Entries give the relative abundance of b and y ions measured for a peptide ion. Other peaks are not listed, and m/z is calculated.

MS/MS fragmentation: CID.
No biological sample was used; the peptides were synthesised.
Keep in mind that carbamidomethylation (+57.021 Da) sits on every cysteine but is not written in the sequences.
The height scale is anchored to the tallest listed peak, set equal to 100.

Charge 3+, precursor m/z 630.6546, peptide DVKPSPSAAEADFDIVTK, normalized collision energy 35
584.778	100.0 = b_12^2+
821.902	59.7 = b_16^2+
837.435	50.0 = y_7
491.746	38.7 = b_10^2+
722.408	38.7 = y_6
872.425	38.7 = b_17^2+
908.472	35.5 = y_8
838.430	33.9 = y_16^2+
527.282	27.4 = b_5
575.340	24.2 = y_5
772.367	24.2 = b_15^2+
715.825	21.0 = b_14^2+
853.441	19.4 = b_9
658.312	16.1 = b_13^2+
782.404	16.1 = b_8
711.367	14.5 = b_7
427.224	12.9 = b_9^2+
554.780	12.9 = y_10^2+
347.229	11.3 = y_3
590.298	11.3 = y_11^2+
774.383	11.3 = y_15^2+
1037.515	11.3 = y_9
460.313	9.7 = y_4
248.160	8.1 = y_2
343.198	8.1 = b_3
519.261	8.1 = y_9^2+
725.857	6.5 = y_14^2+
887.965	6.5 = y_17^2+
440.250	4.8 = b_4
454.740	4.8 = y_8^2+
682.341	4.8 = y_13^2+
982.484	4.8 = b_10
215.103	3.2 = b_2
391.706	3.2 = b_8^2+
356.187	1.6 = b_7^2+
419.221	1.6 = y_7^2+
1108.552	1.6 = y_10

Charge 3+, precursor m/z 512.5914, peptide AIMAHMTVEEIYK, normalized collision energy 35
676.323	100.0 = y_11^2+
610.803	8.0 = y_10^2+
185.128	6.0 = b_2
506.755	5.0 = y_8^2+
681.345	3.0 = y_5
575.284	2.0 = y_9^2+
423.260	1.0 = y_3
428.214	1.0 = b_8^2+
780.414	1.0 = y_6

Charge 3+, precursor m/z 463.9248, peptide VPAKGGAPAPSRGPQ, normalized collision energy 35
321.172	100.0 = y_6^2+
375.219	84.0 = b_9^2+
641.337	53.0 = y_6
749.430	33.0 = b_9
645.849	17.0 = y_14^2+
405.217	12.0 = y_8^2+
597.323	12.0 = y_13^2+
339.700	11.0 = b_8^2+
581.341	7.0 = b_7
544.284	5.0 = y_5
545.312	5.0 = b_12^2+
423.745	3.0 = b_10^2+
396.261	2.0 = b_4
573.823	2.0 = b_13^2+
712.374	2.0 = y_7
197.128	1.0 = b_2

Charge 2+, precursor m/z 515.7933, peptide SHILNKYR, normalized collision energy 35
806.488	100.0 = y_6
693.404	98.0 = y_5
225.098	67.0 = b_2
338.182	63.0 = y_2
580.320	29.0 = y_4
472.277	19.0 = y_7^2+
451.266	12.0 = b_4
466.277	9.0 = y_3
403.748	7.0 = y_6^2+
226.137	6.0 = b_4^2+
175.119	5.0 = y_1
565.309	5.0 = b_5
856.468	5.0 = b_7
428.737	3.0 = b_7^2+
347.206	1.0 = y_5^2+